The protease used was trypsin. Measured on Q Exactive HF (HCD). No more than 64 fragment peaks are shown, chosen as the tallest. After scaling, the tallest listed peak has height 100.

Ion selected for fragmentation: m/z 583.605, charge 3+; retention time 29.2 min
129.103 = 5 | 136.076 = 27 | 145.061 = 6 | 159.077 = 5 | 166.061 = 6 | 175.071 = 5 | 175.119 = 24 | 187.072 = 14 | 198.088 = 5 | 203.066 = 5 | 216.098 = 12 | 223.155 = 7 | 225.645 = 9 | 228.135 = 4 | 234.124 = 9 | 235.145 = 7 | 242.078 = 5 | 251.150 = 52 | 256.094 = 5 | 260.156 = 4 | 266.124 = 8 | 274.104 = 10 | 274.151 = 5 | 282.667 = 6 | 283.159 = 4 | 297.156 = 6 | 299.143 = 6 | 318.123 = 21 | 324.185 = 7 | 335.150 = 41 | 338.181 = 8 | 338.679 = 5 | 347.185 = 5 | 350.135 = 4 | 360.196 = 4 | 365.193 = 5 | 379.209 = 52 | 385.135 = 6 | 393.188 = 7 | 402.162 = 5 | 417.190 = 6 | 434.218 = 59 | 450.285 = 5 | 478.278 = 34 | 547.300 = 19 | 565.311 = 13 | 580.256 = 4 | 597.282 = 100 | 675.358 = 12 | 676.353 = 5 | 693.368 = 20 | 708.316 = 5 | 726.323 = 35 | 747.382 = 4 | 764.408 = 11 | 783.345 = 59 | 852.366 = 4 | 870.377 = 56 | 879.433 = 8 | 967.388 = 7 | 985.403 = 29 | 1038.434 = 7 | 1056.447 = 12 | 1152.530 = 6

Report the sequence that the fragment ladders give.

The precursor at m/z 583.605 with charge 3+ has a neutral mass of 1747.793 Da.

y series (read from the C-terminus; start 19.018, water plus a proton):
y1 175.119: +156.101 = R
y2 335.150: +160.031 = C(+57.02)
y3 434.218: +99.068 = V
y4 597.282: +163.064 = Y
y5 726.323: +129.041 = E
y6 783.345: +57.022 = G
y7 870.377: +87.032 = S
y8 985.403: +115.026 = D
y9 1056.447: +71.044 = A
Beyond the last y ion, up to the whole peptide (MH+): 692.35 = an unassigned stretch

b series | from N-terminus | start H+ (1.007):
b2 251.150: +250.143 = a gap that may be H + L/I (this step gives no order)
b3 379.209: +128.059 = Q
b4 478.278: +99.069 = V
b5 565.311: +87.033 = S
b6 693.368: +128.057 = Q
b7 764.408: +71.040 = A
b8 879.433: +115.025 = D
b? 1152.530: +273.097 = a gap that may be C(+57.02) + L/I, or S + W (this step gives no order)

Sequence with mass gaps: [250.143 Da]QVSQADSGEYVC[+57.0215]R.

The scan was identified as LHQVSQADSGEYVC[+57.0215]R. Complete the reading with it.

- LH: calculated 250.143, observed 250.143
Its calculated mass is 1747.795 Da, and the precursor gives 1747.793.

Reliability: 99%
Matched peaks:
175.119	y1
335.150	y2
434.218	y3
597.282	y4
299.143	y4++
726.323	y5
783.345	y6
870.377	y7
985.403	y8
1056.447	y9
251.150	b2
379.209	b3
478.278	b4
565.311	b5
283.159	b5++
693.368	b6
347.185	b6++
764.408	b7
879.433	b8
1152.530	b11
318.123	y2-NH3
417.190	y3-NH3
580.256	y4-NH3
708.316	y5-H2O
852.366	y7-H2O
967.388	y8-H2O
1038.434	y9-H2O
547.300	b5-H2O
274.151	b5-H2O++
675.358	b6-H2O
338.181	b6-H2O++
338.679	b6-NH3++
747.382	b7-NH3
223.155	a2
450.285	a4
145.061	internal-SG
159.077	internal-AD-CO
175.071	internal-DS-CO
187.072	internal-AD
198.088	internal-SQ-H2O
203.066	internal-DS
216.098	internal-SQ
228.135	internal-QV
256.094	internal-ADS-H2O
266.124	internal-HQ
274.104	internal-ADS
350.135	internal-GEY
365.193	internal-HQV
402.162	internal-SQAD
136.076	immonium Y